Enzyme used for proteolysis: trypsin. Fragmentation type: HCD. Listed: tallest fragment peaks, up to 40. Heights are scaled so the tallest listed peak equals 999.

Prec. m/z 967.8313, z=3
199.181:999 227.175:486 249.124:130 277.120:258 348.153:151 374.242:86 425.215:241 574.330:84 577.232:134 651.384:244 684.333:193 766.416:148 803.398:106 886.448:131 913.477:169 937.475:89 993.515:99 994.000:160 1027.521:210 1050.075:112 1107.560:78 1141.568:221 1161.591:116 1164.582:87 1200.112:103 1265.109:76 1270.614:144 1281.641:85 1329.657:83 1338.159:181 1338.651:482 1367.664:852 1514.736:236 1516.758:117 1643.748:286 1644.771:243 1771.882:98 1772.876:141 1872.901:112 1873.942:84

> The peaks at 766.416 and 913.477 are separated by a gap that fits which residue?
The residue matching the gap of 147.061 is phenylalanine (F), residue mass 147.068.

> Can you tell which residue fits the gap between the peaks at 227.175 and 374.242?
Spacing 147.067 -> phenylalanine (F), residue mass 147.068.

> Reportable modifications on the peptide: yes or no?
No modification to report.

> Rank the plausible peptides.
IIFEANDILTKEFPENNFDLIYSR [confident, 99%]

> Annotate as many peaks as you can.
425.215: y(3), 651.384: y(5), 766.416: y(6), 913.477: y(7), 1027.521: y(8), 1141.568: y(9), 1270.614: y(10), 1367.664: y(11), 684.333: y(11)(2+), 1514.736: y(12), 1643.748: y(13), 1771.882: y(14), 886.448: y(14)(2+), 1872.901: y(15), 993.515: y(16)(2+), 1107.560: y(18)(2+), 1164.582: y(19)(2+), 1200.112: y(20)(2+), 1338.159: y(22)(2+), 227.175: b(2), 374.242: b(3), 574.330: b(5), 803.398: b(7), 1329.657: y(22)-17(2+), 199.181: a(2), 249.124: internal FE-28, 277.120: internal FE, 1338.651: y(22)(2+)+i, 1772.876: y(14)+i

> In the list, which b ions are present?
b2, b3, b5 and b7.